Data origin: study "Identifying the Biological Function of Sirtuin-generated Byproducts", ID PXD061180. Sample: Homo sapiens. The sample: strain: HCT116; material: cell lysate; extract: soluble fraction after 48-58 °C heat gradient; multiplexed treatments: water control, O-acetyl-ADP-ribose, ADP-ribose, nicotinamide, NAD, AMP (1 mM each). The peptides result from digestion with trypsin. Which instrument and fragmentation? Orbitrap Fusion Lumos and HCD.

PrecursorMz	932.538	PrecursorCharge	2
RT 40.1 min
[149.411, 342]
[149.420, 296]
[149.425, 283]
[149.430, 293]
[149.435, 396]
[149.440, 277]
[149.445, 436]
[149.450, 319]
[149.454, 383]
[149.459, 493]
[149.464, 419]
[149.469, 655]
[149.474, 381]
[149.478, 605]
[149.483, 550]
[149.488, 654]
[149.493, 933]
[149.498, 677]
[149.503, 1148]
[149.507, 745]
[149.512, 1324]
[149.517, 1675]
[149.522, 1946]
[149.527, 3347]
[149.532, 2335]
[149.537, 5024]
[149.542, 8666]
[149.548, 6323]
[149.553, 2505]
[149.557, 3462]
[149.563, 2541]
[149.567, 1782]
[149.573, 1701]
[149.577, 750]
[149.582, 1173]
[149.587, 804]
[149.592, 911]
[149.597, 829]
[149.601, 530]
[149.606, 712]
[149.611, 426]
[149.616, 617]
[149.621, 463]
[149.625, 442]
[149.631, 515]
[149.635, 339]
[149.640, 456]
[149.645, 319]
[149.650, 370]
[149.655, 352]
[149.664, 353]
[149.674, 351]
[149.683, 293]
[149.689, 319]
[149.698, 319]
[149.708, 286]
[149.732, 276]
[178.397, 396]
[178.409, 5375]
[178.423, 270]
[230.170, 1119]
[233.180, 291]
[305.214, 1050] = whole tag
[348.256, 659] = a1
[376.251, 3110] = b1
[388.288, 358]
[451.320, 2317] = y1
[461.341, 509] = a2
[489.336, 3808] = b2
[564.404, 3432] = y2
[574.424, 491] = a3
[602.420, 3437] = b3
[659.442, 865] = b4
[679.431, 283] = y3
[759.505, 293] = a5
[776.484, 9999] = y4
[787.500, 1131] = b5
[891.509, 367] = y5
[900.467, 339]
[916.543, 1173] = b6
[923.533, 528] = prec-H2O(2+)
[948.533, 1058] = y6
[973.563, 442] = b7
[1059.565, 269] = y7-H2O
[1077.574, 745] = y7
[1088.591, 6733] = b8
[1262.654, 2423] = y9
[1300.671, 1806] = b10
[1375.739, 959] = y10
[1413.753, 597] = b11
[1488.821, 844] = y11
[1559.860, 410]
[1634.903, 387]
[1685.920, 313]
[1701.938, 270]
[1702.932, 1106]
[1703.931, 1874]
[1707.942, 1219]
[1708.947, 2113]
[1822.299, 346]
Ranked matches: {"(+304.21)-ALIGQEGDPDLK(+304.21)": "99%"}
Formula: C70[13C]14H140N16[15N]4O26; Protein match: General transcription factor 3C polypeptide 1 (GTF3C1, Q12789); Protein's organism: Homo sapiens; Observed mass: 1863.061 Da; Residues whose order the peaks leave open: none